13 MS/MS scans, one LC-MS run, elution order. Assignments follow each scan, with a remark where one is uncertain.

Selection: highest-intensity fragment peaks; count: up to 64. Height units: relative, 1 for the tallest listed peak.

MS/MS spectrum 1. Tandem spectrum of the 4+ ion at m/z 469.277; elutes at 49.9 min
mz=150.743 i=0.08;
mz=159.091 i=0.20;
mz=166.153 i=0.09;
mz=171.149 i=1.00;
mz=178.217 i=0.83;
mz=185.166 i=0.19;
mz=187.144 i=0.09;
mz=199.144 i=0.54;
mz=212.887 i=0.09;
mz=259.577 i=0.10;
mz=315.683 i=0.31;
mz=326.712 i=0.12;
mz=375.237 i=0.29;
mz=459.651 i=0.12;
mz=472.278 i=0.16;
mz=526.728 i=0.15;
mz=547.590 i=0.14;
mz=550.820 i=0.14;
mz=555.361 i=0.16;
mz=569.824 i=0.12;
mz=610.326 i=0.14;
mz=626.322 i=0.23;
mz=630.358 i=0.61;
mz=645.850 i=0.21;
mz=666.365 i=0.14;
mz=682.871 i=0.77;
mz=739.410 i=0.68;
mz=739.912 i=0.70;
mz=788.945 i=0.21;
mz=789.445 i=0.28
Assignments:
a2	171.149
y10++	682.871
y11++ M+1	739.912
y11++	739.410
b2	199.144
y12++ M+1	789.445
y9++	626.322
y12++	788.945
y4	472.278
Assignment: VVVVILDK[+114.0429]EHRPVEK
Estimated confidence: highly likely, 85%
Other contenders: something else [less likely, 15%]
Modified residues: a diglycine remnant of ubiquitin on K8
Intensity explained: 51%

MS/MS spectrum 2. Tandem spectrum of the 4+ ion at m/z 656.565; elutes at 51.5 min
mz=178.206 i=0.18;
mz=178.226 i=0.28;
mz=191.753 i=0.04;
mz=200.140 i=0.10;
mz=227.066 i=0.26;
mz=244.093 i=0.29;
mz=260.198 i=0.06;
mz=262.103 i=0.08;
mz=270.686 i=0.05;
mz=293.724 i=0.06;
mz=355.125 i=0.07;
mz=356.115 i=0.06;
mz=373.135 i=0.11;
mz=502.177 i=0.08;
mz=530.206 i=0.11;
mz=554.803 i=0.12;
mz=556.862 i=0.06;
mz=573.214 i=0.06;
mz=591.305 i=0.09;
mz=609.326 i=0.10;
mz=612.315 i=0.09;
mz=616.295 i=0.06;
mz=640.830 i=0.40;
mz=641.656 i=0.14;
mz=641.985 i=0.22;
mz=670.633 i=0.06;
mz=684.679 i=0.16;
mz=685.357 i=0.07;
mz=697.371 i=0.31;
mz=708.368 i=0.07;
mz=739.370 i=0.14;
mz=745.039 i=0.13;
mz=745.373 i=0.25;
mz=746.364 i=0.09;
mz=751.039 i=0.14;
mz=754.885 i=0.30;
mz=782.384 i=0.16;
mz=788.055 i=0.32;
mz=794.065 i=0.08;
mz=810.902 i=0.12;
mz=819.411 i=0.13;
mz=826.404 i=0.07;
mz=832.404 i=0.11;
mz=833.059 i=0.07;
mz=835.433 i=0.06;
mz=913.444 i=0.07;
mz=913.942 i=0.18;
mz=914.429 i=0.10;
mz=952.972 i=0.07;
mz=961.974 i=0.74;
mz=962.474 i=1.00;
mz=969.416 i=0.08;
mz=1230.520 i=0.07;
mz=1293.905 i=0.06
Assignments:
y16++ M+1	962.474
y16++	961.974
y10++	640.830
y11++	697.371
y12++	754.885
internal DQ	244.093
b2-H2O	227.066
y16+++ M+1	641.985
y19+++	751.039
y16+++	641.656
y13++	819.411
y13-NH3++	810.902
y8++	554.803
b3	373.135
internal AK	200.140
y5	609.326
y12-NH3++	746.364
y9++	612.315
y5-H2O	591.305
b9-NH3	969.416
b4	502.177
y15++	913.444
b11	1230.520
b3-H2O	355.125
y16-H2O++	952.972
y2	260.198
b3-NH3	356.115
b5	573.214
Assignment: [+42.0106]-SDQEAKPSTEDLGDK[+114.0429]KEGEYIK
Estimated confidence: about even, 55%
Other contenders: [+42.0106]-SDQEAKPSTEDLGDKK[+114.0429]EGEYIK [about even, 40%]
The fragments leave the site open.

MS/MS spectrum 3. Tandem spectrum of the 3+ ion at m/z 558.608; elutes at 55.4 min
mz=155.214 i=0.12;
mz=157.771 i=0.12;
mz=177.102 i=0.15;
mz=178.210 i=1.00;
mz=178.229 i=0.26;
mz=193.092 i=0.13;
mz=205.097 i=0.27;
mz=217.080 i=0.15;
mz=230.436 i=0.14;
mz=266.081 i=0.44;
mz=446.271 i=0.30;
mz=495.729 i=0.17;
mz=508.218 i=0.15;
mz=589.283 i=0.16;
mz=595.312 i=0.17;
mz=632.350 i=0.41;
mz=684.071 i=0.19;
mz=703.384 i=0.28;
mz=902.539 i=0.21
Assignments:
y2	266.081
b2	205.097
y3	508.218
a2	177.102
Assignment: FGELLNHVQQK[+114.0429]C[+57.0215]S
Estimated confidence: highly likely, 90%
Modified residues: a diglycine remnant of ubiquitin on K11 and carbamidomethylation on C12
Intensity explained: 21%

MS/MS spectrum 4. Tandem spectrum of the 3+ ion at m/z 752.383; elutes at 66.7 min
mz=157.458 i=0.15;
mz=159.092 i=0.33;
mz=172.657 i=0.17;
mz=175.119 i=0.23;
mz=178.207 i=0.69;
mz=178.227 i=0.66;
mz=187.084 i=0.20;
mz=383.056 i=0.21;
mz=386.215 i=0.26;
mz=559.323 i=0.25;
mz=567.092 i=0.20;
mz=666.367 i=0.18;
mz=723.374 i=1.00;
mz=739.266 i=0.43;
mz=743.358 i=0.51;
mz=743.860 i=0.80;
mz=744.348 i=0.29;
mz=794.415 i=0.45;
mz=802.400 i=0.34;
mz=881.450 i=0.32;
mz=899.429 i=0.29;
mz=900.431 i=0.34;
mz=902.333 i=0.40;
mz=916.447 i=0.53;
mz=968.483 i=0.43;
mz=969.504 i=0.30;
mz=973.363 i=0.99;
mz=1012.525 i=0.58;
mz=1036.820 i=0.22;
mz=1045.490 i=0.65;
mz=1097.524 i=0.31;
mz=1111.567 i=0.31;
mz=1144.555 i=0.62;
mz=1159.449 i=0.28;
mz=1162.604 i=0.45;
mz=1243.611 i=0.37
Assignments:
y9	1045.490
y10	1144.555
b8	1012.525
y8	916.447
y11	1243.611
y7	802.400
b9	1111.567
b7	899.429
y5	559.323
y1	175.119
Assignment: MAK[+114.0429]PEEVLVVENDQGEVVR
Estimated confidence: highly likely, 90%
Modified residues: a diglycine remnant of ubiquitin on K3
Intensity explained: 28%

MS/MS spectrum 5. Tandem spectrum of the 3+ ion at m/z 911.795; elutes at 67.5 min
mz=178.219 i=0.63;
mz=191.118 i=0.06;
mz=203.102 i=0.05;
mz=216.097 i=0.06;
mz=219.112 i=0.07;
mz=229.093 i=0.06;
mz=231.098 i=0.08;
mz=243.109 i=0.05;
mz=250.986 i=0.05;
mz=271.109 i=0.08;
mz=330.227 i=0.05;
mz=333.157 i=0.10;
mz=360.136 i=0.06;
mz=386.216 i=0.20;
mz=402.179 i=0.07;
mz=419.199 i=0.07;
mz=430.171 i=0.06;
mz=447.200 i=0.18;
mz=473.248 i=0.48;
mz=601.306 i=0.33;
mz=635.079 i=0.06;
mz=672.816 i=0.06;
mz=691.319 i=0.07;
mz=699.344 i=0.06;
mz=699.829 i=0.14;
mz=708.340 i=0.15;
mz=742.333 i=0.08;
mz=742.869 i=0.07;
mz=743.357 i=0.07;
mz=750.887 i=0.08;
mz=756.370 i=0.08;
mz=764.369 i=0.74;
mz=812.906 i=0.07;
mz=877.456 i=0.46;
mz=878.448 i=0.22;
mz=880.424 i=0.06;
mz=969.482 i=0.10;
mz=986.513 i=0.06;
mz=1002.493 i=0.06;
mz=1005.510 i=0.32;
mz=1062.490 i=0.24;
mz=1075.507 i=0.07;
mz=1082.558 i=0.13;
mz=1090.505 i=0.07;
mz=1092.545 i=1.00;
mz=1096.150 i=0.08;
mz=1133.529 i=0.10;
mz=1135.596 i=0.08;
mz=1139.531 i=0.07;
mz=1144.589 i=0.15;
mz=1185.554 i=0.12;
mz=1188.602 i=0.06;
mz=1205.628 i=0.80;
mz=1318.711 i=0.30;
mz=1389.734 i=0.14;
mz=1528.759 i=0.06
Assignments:
y9	1092.545
y10	1205.628
y6	764.369
y4	473.248
y7	877.456
y5	601.306
y8	1005.510
y11	1318.711
y3	386.216
b4	447.200
b12++	708.340
b12-NH3++	699.829
y12	1389.734
b3	333.157
y19-NH3++	1135.596
y13-NH3++	750.887
b13-NH3++	756.370
y9-NH3	1075.507
b2	219.112
b14-NH3++	812.906
y10-NH3	1188.602
b4-NH3	430.171
b11++	672.816
internal SQ	216.097
internal NN	229.093
b13	1528.759
a2	191.118
internal NQ	243.109
Assignment: FANNPSQK[+114.0429]TNQAILSQLYQSPNR
Estimated confidence: almost certain, 99%
Modified residues: a diglycine remnant of ubiquitin on K8
Intensity explained: 67%

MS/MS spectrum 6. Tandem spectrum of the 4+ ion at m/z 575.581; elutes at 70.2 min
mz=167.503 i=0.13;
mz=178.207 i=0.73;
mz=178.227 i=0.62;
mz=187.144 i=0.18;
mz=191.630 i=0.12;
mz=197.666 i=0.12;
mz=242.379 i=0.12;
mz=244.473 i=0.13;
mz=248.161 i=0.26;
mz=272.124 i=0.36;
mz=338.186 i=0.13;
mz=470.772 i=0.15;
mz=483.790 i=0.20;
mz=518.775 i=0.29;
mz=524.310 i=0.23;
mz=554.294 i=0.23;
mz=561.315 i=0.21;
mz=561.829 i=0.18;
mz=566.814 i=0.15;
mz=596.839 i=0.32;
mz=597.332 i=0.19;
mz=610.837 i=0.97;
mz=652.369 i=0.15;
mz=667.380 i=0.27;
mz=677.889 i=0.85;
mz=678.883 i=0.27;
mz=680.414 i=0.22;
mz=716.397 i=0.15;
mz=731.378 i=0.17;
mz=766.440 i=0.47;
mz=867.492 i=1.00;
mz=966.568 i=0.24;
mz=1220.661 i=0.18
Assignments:
y6	867.492
b12++	610.837
y5	766.440
internal PSS	272.124
b10++	518.775
b13++	667.380
y2	248.161
y7	966.568
y4	524.310
y7++	483.790
b12	1220.661
b11-NH3++	566.814
b3	338.186
Assignment: LSHLKPSSEGLAIVTK[+114.0429]YITK
Estimated confidence: highly likely, 90%
Modified residues: a diglycine remnant of ubiquitin on K16
Intensity explained: 48%

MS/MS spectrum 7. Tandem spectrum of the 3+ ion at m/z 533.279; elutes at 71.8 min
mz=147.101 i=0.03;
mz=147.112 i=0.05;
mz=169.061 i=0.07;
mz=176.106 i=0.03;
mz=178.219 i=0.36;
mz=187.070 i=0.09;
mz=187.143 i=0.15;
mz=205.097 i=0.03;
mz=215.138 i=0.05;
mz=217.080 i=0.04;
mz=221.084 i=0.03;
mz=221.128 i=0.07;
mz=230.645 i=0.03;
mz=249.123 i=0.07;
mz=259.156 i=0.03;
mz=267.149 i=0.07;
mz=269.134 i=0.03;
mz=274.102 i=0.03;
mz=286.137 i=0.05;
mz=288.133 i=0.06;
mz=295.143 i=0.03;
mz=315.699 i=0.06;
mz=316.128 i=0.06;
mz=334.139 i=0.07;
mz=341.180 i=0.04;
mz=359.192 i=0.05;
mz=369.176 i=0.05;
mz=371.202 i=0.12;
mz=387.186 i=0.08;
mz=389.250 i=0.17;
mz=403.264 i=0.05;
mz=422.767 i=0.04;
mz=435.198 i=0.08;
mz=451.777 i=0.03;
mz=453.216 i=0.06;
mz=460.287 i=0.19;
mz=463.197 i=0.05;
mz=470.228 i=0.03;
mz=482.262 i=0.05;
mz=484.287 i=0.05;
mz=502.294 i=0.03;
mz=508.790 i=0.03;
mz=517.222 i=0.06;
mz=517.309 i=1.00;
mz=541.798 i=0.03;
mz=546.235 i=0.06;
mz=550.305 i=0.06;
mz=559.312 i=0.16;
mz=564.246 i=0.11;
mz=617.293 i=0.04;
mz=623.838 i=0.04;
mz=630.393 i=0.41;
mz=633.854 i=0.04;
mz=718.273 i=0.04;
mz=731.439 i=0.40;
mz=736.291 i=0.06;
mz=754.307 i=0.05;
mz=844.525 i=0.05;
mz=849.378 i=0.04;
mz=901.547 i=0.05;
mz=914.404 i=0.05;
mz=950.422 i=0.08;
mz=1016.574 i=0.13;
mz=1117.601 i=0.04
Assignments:
b4	517.309
b3	389.250
b7	1016.574
y3	435.198
y1	147.112
b7++	508.790
b4++	259.156
Assignment: LFKQEKK[+114.0429]M[+15.9949]QC[+57.0215]K
Estimated confidence: about even, 50%
Other contenders: LFKQEK[+114.0429]KM[+15.9949]QC[+57.0215]K [less likely, 30%]; something else [less likely, 20%]
The fragments leave the site open.

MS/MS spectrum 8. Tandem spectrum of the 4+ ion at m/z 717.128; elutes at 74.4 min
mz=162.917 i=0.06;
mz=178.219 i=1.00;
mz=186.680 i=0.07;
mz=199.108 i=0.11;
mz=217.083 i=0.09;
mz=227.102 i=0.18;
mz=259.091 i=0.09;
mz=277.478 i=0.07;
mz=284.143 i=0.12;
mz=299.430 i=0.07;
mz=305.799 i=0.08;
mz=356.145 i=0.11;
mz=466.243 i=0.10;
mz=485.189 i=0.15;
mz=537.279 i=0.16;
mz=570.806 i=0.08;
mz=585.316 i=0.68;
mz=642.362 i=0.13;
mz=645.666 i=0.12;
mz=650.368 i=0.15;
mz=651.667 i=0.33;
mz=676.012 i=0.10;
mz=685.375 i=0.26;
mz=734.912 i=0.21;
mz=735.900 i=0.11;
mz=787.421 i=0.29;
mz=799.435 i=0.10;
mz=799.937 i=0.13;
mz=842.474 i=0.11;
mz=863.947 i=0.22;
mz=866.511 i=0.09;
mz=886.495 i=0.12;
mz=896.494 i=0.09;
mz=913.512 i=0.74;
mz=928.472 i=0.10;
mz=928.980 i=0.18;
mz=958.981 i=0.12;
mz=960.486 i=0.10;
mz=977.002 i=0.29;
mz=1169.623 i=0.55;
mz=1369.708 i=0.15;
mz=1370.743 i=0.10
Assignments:
b8	913.512
y9++	585.316
y9	1169.623
y16+++	651.667
y16++	977.002
y6	787.421
y11++	685.375
y14++	863.947
y12++	734.912
internal PE	227.102
y15++ M+1	928.980
y4	537.279
y5	650.368
internal PEEE	485.189
y13++ M+1	799.937
y7	886.495
internal PW	284.143
b7	842.474
internal PE-CO	199.108
internal PEE	356.145
y15++	928.472
y3	466.243
y13++	799.435
internal SE	217.083
b8-NH3	896.494
internal EE	259.091
Assignment: K[+114.0429]LKAASEAPEEEVSLPWVHLAYQR
Estimated confidence: about even, 60%
Other contenders: KLK[+114.0429]AASEAPEEEVSLPWVHLAYQR [less likely, 35%]
The fragments leave the site open.

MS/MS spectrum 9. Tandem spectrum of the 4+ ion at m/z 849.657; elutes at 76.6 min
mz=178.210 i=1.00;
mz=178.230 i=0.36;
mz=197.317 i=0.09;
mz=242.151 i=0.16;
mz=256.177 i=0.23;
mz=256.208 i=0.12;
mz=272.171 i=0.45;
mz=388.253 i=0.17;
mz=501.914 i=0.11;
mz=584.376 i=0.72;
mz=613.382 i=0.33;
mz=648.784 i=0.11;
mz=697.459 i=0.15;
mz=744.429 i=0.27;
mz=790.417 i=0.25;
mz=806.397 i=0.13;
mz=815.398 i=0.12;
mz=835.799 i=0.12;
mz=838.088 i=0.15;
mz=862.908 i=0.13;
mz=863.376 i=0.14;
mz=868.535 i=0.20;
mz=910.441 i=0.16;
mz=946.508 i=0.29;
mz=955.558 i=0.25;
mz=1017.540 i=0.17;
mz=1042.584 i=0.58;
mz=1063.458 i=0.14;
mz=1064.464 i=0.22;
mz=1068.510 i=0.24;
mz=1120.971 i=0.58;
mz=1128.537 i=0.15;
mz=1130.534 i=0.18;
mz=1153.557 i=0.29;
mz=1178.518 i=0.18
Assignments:
y5	584.376
y10	1042.584
b19++	1120.971
b5	613.382
b6	744.429
y9	955.558
b2	256.177
y8	868.535
b10	1178.518
y3	388.253
internal LQ	242.151
y6	697.459
b18++	1063.458
Assignment: RVPFIMC[+57.0215]C[+57.0215]GGK[+114.0429]SSEDATDDISSGNIPVLQK
Estimated confidence: highly likely, 90%
Modified residues: carbamidomethylation on C7, carbamidomethylation on C8 and a diglycine remnant of ubiquitin on K11
Intensity explained: 44%

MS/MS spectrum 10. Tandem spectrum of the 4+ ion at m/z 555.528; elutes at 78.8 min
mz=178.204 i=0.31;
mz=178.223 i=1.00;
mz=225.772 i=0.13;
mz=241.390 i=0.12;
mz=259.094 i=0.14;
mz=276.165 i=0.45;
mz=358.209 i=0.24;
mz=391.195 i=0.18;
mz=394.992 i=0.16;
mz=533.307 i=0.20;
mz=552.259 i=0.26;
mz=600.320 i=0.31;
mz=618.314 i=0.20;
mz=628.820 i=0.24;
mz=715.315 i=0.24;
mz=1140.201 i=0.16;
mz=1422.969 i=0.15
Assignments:
y2	276.165
y9++	600.320
b4	552.259
b5	715.315
y5	618.314
y3	391.195
Assignment: HLWDYTFGPEK[+114.0429]LNIDTR
Estimated confidence: highly likely, 90%
Modified residues: a diglycine remnant of ubiquitin on K11
Intensity explained: 36%

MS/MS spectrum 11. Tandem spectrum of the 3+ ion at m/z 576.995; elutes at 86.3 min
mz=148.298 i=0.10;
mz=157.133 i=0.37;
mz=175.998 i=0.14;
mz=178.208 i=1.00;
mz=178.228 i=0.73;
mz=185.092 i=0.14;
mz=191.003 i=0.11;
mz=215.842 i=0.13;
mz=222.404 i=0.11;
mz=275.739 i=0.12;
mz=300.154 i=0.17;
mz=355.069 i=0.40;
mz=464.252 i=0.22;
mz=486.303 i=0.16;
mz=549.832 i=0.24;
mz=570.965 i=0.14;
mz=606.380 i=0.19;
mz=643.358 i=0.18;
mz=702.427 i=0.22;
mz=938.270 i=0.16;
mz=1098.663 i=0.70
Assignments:
y9	1098.663
a2	157.133
y9++	549.832
y5	702.427
y10++	606.380
b3	300.154
Assignment: ALDMSLPSLVLK[+114.0429]ATR
Estimated confidence: highly likely, 90%
Modified residues: a diglycine remnant of ubiquitin on K12
Intensity explained: 33%

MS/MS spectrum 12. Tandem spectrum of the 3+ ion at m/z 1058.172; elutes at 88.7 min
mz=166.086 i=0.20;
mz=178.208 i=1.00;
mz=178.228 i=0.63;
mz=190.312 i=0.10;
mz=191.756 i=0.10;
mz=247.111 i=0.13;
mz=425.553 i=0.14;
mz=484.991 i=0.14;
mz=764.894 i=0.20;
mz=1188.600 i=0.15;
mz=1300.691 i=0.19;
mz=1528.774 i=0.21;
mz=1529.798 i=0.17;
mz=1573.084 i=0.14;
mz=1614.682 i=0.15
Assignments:
y12	1528.774
y12++	764.894
y10	1300.691
b2	247.111
Assignment: VM[+15.9949]YVEGTAVVMGFEDPMLQTDDTPIK[+114.0429]R
Estimated confidence: about even, 55%
Other contenders: something else [about even, 45%]

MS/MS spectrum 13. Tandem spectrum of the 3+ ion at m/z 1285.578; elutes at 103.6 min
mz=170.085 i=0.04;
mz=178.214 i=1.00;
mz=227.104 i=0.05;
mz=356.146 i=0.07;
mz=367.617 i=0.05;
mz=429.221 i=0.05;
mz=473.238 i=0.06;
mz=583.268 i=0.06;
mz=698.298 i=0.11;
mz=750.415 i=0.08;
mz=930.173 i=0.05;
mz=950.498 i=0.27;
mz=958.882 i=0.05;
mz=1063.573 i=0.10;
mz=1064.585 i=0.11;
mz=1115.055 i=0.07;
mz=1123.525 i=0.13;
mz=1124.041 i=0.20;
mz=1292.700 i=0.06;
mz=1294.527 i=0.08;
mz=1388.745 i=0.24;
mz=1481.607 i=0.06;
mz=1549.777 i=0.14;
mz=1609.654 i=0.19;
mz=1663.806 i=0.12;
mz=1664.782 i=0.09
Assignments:
y8	950.498
y12	1388.745
b12	1609.654
y19++	1123.525
y14	1663.806
internal PEENLD	698.298
y9 M+1	1064.585
y9	1063.573
y6	750.415
b10	1294.527
internal EPE	356.146
internal PEENL	583.268
y4-NH3	473.238
b2	429.221
Assignment: WK[+114.0429]GFSDEDNTWEPEENLDC[+57.0215]PDLIAEFLQSQK
Estimated confidence: highly likely, 90%
Modified residues: a diglycine remnant of ubiquitin on K2 and carbamidomethylation on C19
Intensity explained: 47%

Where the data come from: Sampled organism(s): Homo sapiens. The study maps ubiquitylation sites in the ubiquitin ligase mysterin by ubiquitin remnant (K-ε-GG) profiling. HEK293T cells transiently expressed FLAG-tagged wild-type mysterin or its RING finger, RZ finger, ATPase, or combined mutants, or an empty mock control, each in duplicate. Conditions of this sample: strain: HEK293T; material: cells; genotype: mysterin RING finger and ATPase mutant (H4014N/K2426A/K2775A) overexpression; extract: K-ε-GG ubiquitin remnant peptide enrichment. Proteins were subjected to digestion with trypsin. MS2 spectra: HCD, acquired on Orbitrap Fusion Lumos.